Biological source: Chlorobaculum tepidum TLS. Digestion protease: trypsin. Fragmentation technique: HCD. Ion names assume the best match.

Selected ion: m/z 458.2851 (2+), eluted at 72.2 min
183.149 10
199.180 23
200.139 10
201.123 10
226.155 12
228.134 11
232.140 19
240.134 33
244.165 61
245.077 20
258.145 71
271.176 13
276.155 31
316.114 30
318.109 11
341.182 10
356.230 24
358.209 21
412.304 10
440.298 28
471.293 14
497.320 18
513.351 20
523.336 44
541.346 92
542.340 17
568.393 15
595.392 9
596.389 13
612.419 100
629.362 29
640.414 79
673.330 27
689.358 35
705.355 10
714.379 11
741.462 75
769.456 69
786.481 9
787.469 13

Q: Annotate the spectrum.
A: 276.155 [y2], 440.298 [b4], 541.346 [b5], 271.176 [b5^2+], 640.414 [b6], 769.456 [b7], 258.145 [y2-H2O], 523.336 [b5-H2O], 412.304 [a4], 513.351 [a5], 612.419 [a6], 741.462 [a7], 201.123 [int TV]

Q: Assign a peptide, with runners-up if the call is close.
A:
- RGLLTVEK: 98%

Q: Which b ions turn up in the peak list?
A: b4, b5, b6 and b7.

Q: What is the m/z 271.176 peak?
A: The peak at m/z 271.176 comes from b5^2+, that is, the first 5 residues (RGLLT), charge 2+.

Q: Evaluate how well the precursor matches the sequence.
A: theoretical_mz=458.2847; error=+0.8 ppm.

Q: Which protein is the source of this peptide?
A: Aconitate hydratase B (acn, Q8KEY9), residues 551 to 558.